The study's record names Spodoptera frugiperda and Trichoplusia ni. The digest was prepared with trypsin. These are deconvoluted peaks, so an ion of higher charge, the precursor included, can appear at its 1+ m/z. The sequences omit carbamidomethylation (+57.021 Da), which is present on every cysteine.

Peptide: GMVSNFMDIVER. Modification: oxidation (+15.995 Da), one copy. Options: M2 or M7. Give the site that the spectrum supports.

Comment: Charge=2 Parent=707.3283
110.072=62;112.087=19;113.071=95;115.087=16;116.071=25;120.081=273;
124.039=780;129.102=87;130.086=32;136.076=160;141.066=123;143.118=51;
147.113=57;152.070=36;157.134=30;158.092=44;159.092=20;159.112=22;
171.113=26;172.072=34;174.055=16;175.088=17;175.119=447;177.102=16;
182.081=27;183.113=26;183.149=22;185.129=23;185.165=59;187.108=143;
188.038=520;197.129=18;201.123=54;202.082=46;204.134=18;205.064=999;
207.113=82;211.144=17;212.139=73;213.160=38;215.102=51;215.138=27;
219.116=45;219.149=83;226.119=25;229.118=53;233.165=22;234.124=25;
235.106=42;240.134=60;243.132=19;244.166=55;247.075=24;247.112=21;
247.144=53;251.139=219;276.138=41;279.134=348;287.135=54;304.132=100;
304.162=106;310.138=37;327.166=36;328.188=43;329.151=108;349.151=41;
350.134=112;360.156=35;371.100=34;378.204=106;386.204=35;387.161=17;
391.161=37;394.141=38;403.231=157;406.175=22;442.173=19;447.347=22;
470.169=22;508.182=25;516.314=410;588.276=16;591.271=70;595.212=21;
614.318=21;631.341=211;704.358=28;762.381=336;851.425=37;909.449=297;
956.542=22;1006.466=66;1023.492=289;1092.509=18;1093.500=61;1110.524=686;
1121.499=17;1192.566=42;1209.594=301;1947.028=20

Evidence: b2 at 205.064, y6 at 762.381 and y9 at 1110.524. Fits M2. Does not fit M7. With the modification at M2, the peptide reads GM(+15.99)VSNFMDIVER.

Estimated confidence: very strong, 99%
Fragment assignments: [(112.087, "imm(R-NH3)"), (120.081, "imm(F)"), (141.066, "b2-CH4SO"), (158.092, "y1-NH3"), (159.112, "internal VS-CO"), (175.119, "y1"), (185.165, "internal IV-CO"), (187.108, "internal VS"), (201.123, "internal DI-CO"), (202.082, "internal SN"), (205.064, "b2"), (213.160, "internal IV"), (219.116, "internal M(+15.99)V-CO"), (229.118, "internal DI"), (240.134, "b3-CH4SO"), (247.075, "internal MD"), (247.112, "internal M(+15.99)V"), (276.138, "a3"), (287.135, "y2-NH3"), (304.132, "b3"), (304.162, "y2"), (327.166, "b4-CH4SO"), (328.188, "internal DIV"), (349.151, "internal SNF"), (360.156, "internal MDI"), (386.204, "y3-NH3"), (391.161, "b4"), (394.141, "internal FMD"), (403.231, "y3"), (508.182, "internal NFMD"), (516.314, "y4"), (588.276, "b6-CH4SO"), (614.318, "y5-NH3"), (631.341, "y5"), (762.381, "y6"), (909.449, "y7"), (1006.466, "y8-NH3"), (1023.492, "y8"), (1092.509, "y9-H2O"), (1093.500, "y9-NH3"), (1110.524, "y9"), (1192.566, "y10-NH3"), (1209.594, "y10")]